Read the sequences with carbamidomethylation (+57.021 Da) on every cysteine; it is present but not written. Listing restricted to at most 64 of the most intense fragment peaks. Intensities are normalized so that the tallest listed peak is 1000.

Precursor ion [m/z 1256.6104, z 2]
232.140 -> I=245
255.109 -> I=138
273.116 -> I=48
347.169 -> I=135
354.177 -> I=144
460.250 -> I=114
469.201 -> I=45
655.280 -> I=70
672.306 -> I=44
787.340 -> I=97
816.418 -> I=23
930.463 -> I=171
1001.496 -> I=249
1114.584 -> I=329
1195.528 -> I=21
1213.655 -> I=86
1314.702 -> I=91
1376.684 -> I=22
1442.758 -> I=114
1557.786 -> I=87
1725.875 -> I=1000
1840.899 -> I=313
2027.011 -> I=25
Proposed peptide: NGTVNWDPADQTVLANEQVIDGR, probability 99%
PTMs: none
Monoisotopic mass: 2511.1990 Da
Error: +2.9 ppm
Share of listed intensity explained: 98%
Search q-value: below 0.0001
Protein match: Leucine--tRNA ligase (leuS, Q88DN1)
Protein's organism: Pseudomonas putida
Order taken from the database: N1-T3, V4-W6, P8-A9, E17-V19, G22-R23
Peak annotations:
1725.875	y16+
1114.584	y10+
1840.899	y17+
1001.496	y9+
232.140	y2+
930.463	y8+
354.177	b4-H2O+
255.109	b3-H2O+
347.169	y3+
460.250	y4+
1442.758	y13+
787.340	b7+
1314.702	y12+
1557.786	y14+
1213.655	y11+
655.280	b6-NH3+
273.116	b3+
469.201	b5-NH3+
672.306	b6+
816.418	y7+

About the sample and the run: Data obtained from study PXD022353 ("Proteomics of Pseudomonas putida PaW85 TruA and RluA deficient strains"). The material is from Pseudomonas putida KT2440. Experimental condition: strain: PaW85 (KT2440 isogenic); material: whole cells; genotype: truA deletion; medium: M9 glucose + casamino acids; time: mid-log phase. Protein digestion was performed with trypsin. MS used: LTQ Orbitrap XL.